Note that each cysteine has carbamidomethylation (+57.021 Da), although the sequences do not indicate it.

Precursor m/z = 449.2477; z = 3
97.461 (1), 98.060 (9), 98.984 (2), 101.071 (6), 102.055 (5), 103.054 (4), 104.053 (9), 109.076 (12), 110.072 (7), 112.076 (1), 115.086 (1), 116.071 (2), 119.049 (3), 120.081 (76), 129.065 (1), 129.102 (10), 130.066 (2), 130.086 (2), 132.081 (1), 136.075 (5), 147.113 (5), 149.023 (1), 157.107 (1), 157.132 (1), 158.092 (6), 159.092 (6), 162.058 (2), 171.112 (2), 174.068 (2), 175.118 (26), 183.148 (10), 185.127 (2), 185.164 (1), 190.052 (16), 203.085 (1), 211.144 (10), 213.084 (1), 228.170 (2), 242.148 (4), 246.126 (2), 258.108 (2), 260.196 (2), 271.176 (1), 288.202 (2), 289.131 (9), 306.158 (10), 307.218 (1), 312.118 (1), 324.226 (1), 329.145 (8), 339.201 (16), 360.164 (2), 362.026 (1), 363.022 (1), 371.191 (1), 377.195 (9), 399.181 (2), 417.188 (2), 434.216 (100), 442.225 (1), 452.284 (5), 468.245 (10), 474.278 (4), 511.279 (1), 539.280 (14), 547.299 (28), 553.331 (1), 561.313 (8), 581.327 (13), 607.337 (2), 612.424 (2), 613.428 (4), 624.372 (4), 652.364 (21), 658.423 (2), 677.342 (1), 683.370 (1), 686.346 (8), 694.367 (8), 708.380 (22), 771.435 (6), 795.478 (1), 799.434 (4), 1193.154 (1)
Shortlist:
1) LPIQEAFLGAMR, 99%
Mods: none | Elemental formula: C61H100N16O16S | Theoretical neutral mass: 1344.7224 Da | Mass error: -0.8 ppm | Explained intensity: 73% | Measured neutral mass: 1344.721 Da | Order taken from the database: L1-P2
Fragment ions:
101.071 → Imm-Q
102.055 → Imm-E
104.053 → Imm-M
120.081 → Imm-F
129.065 → GA internal
157.107 → y1-H2O
158.092 → y1-NH3
171.112 → LG internal
175.118 → y1
183.148 → a2
203.085 → AM internal
211.144 → b2
242.148 → IQ internal
258.108 → QE internal
289.131 → y2-NH3
306.158 → y2
324.226 → b3
329.145 → QEA internal
339.201 → PIQ internal
371.191 → IQE internal
377.195 → y3
417.188 → y4-NH3
434.216 → y4
442.225 → IQEA internal
452.284 → b4
468.245 → PIQE internal
539.280 → PIQEA internal
547.299 → y5
553.331 → a5
581.327 → b5
624.372 → a6
652.364 → b6
677.342 → y6-NH3
686.346 → PIQEAF internal
694.367 → y6
771.435 → a7
799.434 → b7

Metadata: The protease here was trypsin.